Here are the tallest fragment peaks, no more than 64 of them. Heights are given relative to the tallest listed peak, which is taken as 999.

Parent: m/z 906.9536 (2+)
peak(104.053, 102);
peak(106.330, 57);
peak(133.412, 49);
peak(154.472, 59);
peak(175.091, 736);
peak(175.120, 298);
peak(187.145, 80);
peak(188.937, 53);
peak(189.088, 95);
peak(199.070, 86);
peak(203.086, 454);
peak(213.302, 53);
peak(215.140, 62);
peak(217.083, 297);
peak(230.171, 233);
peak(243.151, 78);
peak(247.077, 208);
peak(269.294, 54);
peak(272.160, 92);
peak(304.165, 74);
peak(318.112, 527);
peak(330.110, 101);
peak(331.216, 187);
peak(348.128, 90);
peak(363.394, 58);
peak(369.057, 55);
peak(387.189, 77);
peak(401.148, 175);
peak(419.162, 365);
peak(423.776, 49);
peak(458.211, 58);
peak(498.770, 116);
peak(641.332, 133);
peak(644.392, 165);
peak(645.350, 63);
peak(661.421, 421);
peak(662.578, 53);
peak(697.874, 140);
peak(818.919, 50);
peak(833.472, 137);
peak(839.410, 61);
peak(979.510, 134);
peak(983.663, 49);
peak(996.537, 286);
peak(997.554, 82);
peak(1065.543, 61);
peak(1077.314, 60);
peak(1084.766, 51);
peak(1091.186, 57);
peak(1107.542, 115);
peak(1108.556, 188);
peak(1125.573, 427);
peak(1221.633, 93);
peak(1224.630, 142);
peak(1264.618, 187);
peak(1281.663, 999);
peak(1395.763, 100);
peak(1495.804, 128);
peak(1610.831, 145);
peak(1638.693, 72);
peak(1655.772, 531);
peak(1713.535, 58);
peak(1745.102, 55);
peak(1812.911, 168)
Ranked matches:
  AMDTLGVEYGDK(+229.16)ER (0.99)
Molecular formula: C74[13C]4H126N19[15N]O27S; Matched intensity: 72%; Bonds covered: 11 of 13; Source protein: Guanine nucleotide-binding protein G(o) subunit alpha (Gnao1, P18872); Observed mass: 1811.893 Da
Fragment ions: 104.053 is imm M; 175.091 is a2; 175.120 is y1; 187.145 is int(TL-CO); 189.088 is int(DT-CO); 199.070 is int(DT-H2O); 203.086 is b2; 215.140 is int(TL); 217.083 is int(DT); 230.171 is whole tag; 247.077 is int(MD); 272.160 is int(TLG); 304.165 is y2; 318.112 is b3; 387.189 is int(DTLG); 401.148 is b4-H2O; 419.162 is b4; 641.332 is y9(2+); 644.392 is y3-NH3; 661.421 is y3; 697.874 is y10(2+); 833.472 is y5; 979.510 is y6-NH3; 996.537 is y6; 1108.556 is y7-NH3; 1125.573 is y7; 1224.630 is y8; 1281.663 is y9; 1495.804 is y11; 1610.831 is y12; 1812.911 is precursor

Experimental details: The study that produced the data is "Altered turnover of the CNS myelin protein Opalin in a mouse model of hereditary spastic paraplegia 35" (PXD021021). Sample organism: Mus musculus. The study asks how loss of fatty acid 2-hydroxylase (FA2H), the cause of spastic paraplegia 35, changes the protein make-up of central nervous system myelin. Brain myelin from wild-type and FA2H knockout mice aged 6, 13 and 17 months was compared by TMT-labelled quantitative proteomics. Recorded for this sample: material: brain myelin; mixed conditions: wild type and FA2H knockout at 6, 13 and 17 months. The digesting enzyme was trypsin. The experiment used LTQ Orbitrap Velos as its mass spectrometer. The software merged each recognised isotope cluster into one peak at charge 1.